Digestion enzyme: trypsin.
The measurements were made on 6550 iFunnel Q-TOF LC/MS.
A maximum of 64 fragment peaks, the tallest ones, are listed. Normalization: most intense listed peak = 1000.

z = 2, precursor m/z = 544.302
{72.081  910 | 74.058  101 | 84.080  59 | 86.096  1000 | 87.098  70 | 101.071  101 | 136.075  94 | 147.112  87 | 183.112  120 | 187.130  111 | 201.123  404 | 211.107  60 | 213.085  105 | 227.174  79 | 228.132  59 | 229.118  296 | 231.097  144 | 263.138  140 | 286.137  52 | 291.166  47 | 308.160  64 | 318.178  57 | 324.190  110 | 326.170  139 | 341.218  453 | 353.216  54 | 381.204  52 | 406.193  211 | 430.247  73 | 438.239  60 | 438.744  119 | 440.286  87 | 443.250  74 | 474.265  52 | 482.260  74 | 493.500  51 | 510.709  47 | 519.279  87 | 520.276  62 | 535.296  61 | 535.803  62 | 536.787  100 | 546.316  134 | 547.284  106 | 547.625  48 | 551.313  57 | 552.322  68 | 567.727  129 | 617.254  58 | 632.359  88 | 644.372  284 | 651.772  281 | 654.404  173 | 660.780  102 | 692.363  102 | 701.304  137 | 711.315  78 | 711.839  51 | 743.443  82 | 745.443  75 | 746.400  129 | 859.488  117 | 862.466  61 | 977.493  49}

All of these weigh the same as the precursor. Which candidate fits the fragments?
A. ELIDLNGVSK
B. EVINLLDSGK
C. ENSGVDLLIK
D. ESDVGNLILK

Which one? B, EVINLLDSGK. Ion matches (b and y): 1 for A, 9 for B, 1 for C and 1 for D.

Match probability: 99%
Fragment annotation: 72.08 [V immonium] | 84.08 [K-NH3 immonium] | 86.10 [L/I immonium] | 87.10 [L/I immonium M+1] | 147.11 [y1+] | 201.12 [a2+] | 211.11 [b2-H2O+] | 227.17 [internal LL] | 228.13 [internal IN] | 229.12 [b2+] | 291.17 [y3+] | 324.19 [b3-H2O+] | 341.22 [internal INL] | 406.19 [y4+] | 430.25 [y8++] | 438.24 [b4-H2O+] | 440.29 [internal VINL] | 519.28 [y5+] | 535.30 [p-H2O++] | 551.31 [b5-H2O+] | 632.36 [y6+] | 746.40 [y7+] | 859.49 [y8+]